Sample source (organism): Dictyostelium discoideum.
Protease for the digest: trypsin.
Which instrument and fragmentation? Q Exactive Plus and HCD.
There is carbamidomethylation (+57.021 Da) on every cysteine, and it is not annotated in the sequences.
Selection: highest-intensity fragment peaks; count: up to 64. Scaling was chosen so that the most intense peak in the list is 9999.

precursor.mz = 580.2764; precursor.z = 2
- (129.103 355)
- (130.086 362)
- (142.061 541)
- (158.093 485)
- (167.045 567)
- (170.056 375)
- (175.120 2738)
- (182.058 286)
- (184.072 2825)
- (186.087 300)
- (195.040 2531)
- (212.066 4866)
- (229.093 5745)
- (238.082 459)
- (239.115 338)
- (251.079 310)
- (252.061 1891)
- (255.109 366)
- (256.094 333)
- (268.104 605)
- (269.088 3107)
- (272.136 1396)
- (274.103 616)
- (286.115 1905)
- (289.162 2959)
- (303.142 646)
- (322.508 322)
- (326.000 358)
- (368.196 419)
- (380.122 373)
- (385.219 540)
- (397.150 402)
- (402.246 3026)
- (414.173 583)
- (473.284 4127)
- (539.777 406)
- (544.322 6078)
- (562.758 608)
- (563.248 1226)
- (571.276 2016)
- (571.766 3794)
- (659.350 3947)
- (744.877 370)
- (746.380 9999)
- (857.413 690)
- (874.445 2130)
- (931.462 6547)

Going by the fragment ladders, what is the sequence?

The precursor at m/z 580.2764 with charge 2+ has a neutral mass of 1158.538 Da.

Series: y; read from: C-terminus; start: water plus a proton (19.018):
y1 175.120: +156.102 = R
y2 289.162: +114.042 = N
y3 402.246: +113.084 = L/I
y4 473.284: +71.038 = A
y5 544.322: +71.038 = A
y6 659.350: +115.028 = D
y7 746.380: +87.030 = S
y8 874.445: +128.065 = Q
y9 931.462: +57.017 = G
From the final y ion to the whole peptide (MH+): 228.08 = a gap that may be M + P, or N + N (this step gives no order)

b series, reading in from the N-terminus, initial value a proton (1.007):
b2 229.093: +228.086 = a gap that may be M + P, or N + N (this step gives no order)
b3 286.115: +57.022 = G
b4 414.173: +128.058 = Q

Combined: [228.086]GQSDAALNR. These steps give only the mass of each gap. I and L are not distinguished.

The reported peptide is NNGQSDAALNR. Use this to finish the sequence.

228.086 = NN (calculated 228.086)
Whole peptide: calculated 1158.538 Da, measured 1158.538.

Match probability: 0.99
Explained peaks:
| m/z | ion |
|---|---|
| 158.093 | y1-NH3 |
| 175.120 | y1 |
| 186.087 | GQ internal |
| 212.066 | b2-NH3 |
| 229.093 | b2 |
| 256.094 | SDA-H2O internal |
| 268.104 | b3-H2O |
| 269.088 | b3-NH3 |
| 272.136 | y2-NH3 |
| 274.103 | SDA internal |
| 286.115 | b3 |
| 289.162 | y2 |
| 385.219 | y3-NH3 |
| 397.150 | b4-NH3 |
| 402.246 | y3 |
| 414.173 | b4 |
| 473.284 | y4 |
| 544.322 | y5 |
| 571.276 | p-H2O^2 |
| 571.766 | p-NH3^2 |
| 659.350 | y6 |
| 746.380 | y7 |
| 857.413 | y8-NH3 |
| 874.445 | y8 |
| 931.462 | y9 |